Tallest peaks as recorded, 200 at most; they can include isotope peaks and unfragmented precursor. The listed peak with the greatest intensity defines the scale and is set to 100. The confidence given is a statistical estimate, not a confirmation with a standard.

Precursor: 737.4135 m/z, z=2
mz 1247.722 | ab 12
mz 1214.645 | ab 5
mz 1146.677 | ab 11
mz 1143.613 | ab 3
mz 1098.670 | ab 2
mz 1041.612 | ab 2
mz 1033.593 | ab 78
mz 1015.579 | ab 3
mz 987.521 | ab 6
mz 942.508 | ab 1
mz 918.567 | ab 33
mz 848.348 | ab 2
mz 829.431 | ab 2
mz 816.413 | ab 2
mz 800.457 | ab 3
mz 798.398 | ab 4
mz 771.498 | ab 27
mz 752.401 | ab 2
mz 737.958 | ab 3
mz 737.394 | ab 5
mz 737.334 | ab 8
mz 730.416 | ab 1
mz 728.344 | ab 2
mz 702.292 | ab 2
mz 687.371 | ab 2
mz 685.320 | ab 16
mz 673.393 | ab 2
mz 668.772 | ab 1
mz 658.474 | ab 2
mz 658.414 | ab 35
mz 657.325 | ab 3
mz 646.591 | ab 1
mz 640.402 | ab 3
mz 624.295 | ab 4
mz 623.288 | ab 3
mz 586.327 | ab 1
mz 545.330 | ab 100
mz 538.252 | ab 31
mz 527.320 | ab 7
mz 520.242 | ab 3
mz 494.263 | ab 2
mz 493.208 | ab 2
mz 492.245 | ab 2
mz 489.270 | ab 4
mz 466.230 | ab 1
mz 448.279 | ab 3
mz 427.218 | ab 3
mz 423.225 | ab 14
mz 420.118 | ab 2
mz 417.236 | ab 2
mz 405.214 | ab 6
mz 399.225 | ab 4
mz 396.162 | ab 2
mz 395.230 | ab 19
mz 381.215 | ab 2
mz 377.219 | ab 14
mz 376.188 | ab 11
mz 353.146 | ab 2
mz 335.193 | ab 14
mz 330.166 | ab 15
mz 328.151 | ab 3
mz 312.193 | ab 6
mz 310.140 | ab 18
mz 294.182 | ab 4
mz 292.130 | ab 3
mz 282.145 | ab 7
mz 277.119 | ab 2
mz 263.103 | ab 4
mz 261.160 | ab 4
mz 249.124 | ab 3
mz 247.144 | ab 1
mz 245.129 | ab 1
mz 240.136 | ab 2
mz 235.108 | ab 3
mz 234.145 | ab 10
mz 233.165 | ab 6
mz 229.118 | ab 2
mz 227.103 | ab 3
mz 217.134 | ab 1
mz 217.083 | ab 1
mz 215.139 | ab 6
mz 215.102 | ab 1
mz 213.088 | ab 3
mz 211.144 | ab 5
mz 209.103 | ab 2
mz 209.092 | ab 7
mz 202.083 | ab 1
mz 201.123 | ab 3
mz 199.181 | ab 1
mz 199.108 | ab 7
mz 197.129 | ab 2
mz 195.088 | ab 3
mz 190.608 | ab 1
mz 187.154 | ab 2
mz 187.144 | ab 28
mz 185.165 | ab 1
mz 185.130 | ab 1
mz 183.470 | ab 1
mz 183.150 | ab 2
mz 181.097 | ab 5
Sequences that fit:
- EPTIDFLLPLTSK - 99%
Elemental formula: C69H112N14O21 | Precursor mass error: -0.1 ppm | Share of listed intensity explained: 76% | Bond coverage: 10 of 12 | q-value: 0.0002
Annotation:
234.145 → y2
335.193 → y3
448.279 → y4
545.330 → y5
658.414 → y6
771.498 → y7
918.567 → y8
1033.593 → y9
1146.677 → y10
1247.722 → y11
227.103 → b2
328.151 → b3
816.413 → b7
527.320 → y5-H2O
640.402 → y6-H2O
1015.579 → y9-H2O
209.092 → b2-H2O
310.140 → b3-H2O
423.225 → b4-H2O
538.252 → b5-H2O
685.320 → b6-H2O
798.398 → b7-H2O
199.108 → a2
183.150 → internal LP-CO
187.144 → internal TI-CO
197.129 → internal TI-H2O
201.123 → internal ID-CO
211.144 → internal LP
215.139 → internal TI
229.118 → internal ID
233.165 → internal FL-CO
235.108 → internal DF-CO
261.160 → internal FL
263.103 → internal DF
294.182 → internal PTI-H2O
312.193 → internal PTI
330.166 → internal TID
376.188 → internal IDF
399.225 → internal PLTS
427.218 → internal PTID
489.270 → internal IDFL
687.371 → internal PTIDFL

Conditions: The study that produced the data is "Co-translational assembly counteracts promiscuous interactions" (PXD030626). The sample comes from Saccharomyces cerevisiae. Conditions of this sample: material: affinity pull-down eluate. The protease here was trypsin. The instrument in this experiment was Orbitrap Fusion Lumos. These are deconvoluted peaks, so an ion of higher charge, the precursor included, can appear at its 1+ m/z.